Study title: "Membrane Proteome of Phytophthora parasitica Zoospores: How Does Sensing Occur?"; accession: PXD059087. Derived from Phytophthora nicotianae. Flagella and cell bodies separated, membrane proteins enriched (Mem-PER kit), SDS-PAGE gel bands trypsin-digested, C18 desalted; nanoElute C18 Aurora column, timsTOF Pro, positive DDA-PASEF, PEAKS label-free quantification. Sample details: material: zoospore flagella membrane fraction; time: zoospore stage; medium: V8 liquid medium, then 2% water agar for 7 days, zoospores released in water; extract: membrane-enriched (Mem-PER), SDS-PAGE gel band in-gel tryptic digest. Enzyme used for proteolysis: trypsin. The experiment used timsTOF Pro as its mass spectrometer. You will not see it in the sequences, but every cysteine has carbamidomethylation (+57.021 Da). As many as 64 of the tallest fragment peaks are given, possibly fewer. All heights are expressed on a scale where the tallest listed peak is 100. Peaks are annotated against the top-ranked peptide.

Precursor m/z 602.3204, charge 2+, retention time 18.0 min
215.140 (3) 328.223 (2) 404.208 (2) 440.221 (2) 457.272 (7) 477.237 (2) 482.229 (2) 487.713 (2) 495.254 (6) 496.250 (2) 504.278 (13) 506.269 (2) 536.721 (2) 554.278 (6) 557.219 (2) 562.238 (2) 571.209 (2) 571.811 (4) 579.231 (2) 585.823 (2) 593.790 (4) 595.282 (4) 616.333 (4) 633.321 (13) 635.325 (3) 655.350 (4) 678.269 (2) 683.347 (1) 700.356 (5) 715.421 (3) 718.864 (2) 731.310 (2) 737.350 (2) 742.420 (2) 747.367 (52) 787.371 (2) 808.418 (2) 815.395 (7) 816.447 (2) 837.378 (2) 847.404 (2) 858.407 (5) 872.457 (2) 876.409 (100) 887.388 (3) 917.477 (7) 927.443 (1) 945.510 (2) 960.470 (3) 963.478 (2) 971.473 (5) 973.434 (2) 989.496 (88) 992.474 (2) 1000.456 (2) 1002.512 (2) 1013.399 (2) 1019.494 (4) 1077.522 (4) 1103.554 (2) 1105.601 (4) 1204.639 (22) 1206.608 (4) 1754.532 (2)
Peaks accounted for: y4 at 504.28; y5 +E at 633.32; y6 +N at 747.37; y7 +E at 876.41; y8 +I at 989.50; y8²⁺ at 495.25; b2 +TL at 215.14; b3 +I at 328.22; b4 +E at 457.27; b6 +NE at 700.36; b7 +S at 787.37; y7-H2O at 858.41; y8-H2O at 971.47; b5-NH3 at 554.28
Likeliest peptide: TLIENESLER
Confidence in the match: high, 99%
Modifications: none; Molecular formula: C50H86N14O20; Calculated mass: 1202.6143 Da; Matched intensity: 68%